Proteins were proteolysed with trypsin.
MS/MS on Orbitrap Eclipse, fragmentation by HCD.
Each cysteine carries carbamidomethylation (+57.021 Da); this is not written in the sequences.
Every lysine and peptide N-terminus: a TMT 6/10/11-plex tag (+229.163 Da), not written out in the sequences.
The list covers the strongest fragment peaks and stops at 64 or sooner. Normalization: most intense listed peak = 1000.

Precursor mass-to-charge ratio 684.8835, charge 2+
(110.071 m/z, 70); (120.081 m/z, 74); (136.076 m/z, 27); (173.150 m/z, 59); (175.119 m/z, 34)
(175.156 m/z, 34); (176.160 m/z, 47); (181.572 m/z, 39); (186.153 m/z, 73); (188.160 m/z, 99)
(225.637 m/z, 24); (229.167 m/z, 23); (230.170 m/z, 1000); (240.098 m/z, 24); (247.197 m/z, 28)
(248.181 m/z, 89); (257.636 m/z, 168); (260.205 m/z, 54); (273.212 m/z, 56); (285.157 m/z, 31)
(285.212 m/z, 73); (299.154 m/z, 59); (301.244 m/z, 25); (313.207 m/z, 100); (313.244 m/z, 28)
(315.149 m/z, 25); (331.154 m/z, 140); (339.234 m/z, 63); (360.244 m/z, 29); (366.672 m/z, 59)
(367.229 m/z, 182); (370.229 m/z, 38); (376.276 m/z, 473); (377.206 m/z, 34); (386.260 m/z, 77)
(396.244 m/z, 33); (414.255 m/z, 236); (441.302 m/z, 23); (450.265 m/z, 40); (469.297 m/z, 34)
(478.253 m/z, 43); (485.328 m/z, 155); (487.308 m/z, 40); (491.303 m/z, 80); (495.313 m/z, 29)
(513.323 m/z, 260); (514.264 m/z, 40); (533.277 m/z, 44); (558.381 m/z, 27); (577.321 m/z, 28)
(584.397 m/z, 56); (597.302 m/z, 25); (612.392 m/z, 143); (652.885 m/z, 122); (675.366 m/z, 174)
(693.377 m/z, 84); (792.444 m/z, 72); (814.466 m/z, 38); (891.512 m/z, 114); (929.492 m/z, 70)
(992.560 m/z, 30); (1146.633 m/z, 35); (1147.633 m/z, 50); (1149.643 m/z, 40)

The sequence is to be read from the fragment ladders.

The precursor at m/z 684.8835, charge 2+, has a neutral mass of 1367.752 Da.

The y ions, taken from the C-terminus, build up from water plus a proton (19.018):
y1 376.276: +357.258 = K(+229.16)
y2 491.303: +115.027 = D
y? 693.377: +202.074 = tentatively A + M, or D + S, order unknown
y? 792.444: +99.067 = V
y? 891.512: +99.068 = V
y? 992.560: +101.048 = T
What is left from the last y ion to MH+: 376.20 = M(+15.99) with the terminal +229.16

The b series is read from the N-terminus and starts from a proton (1.007):
b1 377.206: +376.199 = M(+15.99) with the terminal +229.16
b2 478.253: +101.047 = T
b3 577.321: +99.068 = V

Combined: M[Oxidation]TVV[gap 202.074]DK. These steps give only the mass of each gap.

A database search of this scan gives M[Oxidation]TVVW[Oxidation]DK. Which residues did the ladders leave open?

The gap of 202.074 is W[Oxidation], calculated 202.074.
Calculated mass 1367.752 Da; observed 1367.752 Da.

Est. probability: 90%
Labelled peaks:
mz,ion
376.276,y1
491.303,y2
693.377,y3
792.444,y4
891.512,y5
992.560,y6
377.206,b1
478.253,b2
577.321,b3
675.366,y3-H2O
414.255,b2-CH4SO
513.323,b3-CH4SO
612.392,b4-CH4SO
814.466,b5-CH4SO
929.492,b6-CH4SO
652.885,parent-CH4SO++
230.170,cleaved tag